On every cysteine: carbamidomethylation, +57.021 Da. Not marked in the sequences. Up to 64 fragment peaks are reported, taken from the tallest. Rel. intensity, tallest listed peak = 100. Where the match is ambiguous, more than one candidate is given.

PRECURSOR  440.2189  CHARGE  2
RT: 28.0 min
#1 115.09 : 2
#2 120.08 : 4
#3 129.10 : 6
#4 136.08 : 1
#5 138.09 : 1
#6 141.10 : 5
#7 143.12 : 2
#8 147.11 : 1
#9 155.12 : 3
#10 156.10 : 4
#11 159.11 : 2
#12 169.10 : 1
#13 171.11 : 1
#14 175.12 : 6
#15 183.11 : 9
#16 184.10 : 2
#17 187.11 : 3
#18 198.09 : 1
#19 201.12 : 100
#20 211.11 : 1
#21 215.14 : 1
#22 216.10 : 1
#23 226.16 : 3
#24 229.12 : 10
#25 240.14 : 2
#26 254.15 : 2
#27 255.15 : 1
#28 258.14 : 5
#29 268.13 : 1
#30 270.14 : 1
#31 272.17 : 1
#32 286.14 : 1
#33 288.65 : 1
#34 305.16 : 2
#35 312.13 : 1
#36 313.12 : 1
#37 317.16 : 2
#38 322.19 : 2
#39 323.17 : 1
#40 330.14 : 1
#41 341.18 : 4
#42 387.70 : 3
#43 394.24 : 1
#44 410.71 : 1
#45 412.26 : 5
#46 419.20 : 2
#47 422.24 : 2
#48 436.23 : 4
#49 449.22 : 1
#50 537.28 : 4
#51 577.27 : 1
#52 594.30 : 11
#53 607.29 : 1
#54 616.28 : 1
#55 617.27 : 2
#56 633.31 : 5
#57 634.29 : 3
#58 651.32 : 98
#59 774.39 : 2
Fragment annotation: 120.08: imm(F), 143.12: internal-LG-28, 171.11: internal-LG, 175.12: y1, 198.09: internal-TN-18, 201.12: a2, 211.11: b2-18, 216.10: internal-TN, 229.12: b2, 258.14: a3, 268.13: b3-18, 286.14: b3, 288.65: y5-18^2, 305.16: y2-17, 317.16: y6-18^2, 322.19: y2, 330.14: internal-GGTN, 419.20: y3-17, 436.23: y3, 537.28: y4, 577.27: y5-17, 594.30: y5, 633.31: y6-18, 634.29: y6-17, 651.32: y6
Candidate: DLGGTNFR (confidence 99%)
Elemental formula: C37H58N12O13 | Error: -1.6 ppm | Share of listed intensity explained: 77% | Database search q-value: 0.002 | Cleavage: one end was not made by the enzyme | Order not fixed by the main ion series: D1-L2

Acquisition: This sample is of Homo sapiens origin. Cleavage enzyme: trypsin. Spectra from LTQ Orbitrap Elite, fragmentation method HCD.